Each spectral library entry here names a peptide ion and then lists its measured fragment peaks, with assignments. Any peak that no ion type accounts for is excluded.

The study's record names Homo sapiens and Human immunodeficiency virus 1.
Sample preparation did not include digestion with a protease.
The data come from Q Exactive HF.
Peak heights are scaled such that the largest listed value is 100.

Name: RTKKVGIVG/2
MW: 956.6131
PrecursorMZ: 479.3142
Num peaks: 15
72.081 4 V immonium
84.081 4 K-NH3 immonium
86.096 3 L/I immonium
175.108 5 y_2
470.308 1 parent-H2O++
514.346 2 b_4
595.404 1 b_5-H2O
613.414 4 b_5
670.435 2 b_6
755.524 9 a_7
766.492 1 b_7-NH3
783.519 29 b_7
854.592 12 a_8
882.587 32 b_8
957.618 100 parent
How sure: 0.99

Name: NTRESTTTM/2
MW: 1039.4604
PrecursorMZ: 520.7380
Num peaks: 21
74.060 69 T immonium
84.045 15 E-H2O immonium
102.055 7 E immonium
104.053 33 M immonium
150.058 100 y_1
188.103 4 a_2
216.098 6 b_2
233.096 9 y_2-H2O
251.106 74 y_2
372.200 5 b_3
501.242 3 b_4
588.274 9 b_5
661.327 5 a_6
671.311 8 b_6-H2O
689.321 19 b_6
762.375 7 a_7
772.358 21 b_7-H2O
790.369 28 b_7
863.422 5 a_8
873.404 15 b_8-H2O
891.417 16 b_8
How sure: 0.99